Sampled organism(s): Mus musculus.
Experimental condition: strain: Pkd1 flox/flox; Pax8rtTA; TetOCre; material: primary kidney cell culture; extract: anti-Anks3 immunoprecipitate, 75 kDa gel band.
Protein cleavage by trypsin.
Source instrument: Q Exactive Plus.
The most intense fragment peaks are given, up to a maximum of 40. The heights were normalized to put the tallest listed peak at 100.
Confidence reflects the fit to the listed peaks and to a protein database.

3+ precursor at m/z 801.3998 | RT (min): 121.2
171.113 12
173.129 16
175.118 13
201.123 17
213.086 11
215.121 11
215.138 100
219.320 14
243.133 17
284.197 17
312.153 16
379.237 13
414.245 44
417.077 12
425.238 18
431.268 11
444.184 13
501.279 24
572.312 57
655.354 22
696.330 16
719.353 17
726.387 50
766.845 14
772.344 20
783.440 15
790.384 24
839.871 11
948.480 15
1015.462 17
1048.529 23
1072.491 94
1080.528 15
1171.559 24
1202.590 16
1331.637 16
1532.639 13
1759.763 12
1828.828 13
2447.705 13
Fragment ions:
- y1, 175.118
- y4, 414.245
- y5, 501.279
- y6, 572.312
- y7, 719.353
- y8, 790.384
- y14++, 766.845
- y20++, 1080.528
- b2, 243.133
- y7-CH4SO, 655.354
- y8-CH4SO, 726.387
- y12-CH4SO, 1202.590
- y13-CH4SO, 1331.637
- y17-H2O, 1828.828
- y20-CH4SO++, 1048.529
- b3-H2O, 312.153
- b4-H2O, 425.238
- a2, 215.138
- internal-IS-CO, 173.129
- internal-IS, 201.123
Match: EISLLNSIHENFSQAM[Oxidation]ASPAAR - 90%
Formula: C102H164N30O35S | Theoretical neutral mass: 2401.1696 Da | Intensity explained: 59% | Bonds covered: 8 of 21 | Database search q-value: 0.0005 | Observed mass: 2401.178 Da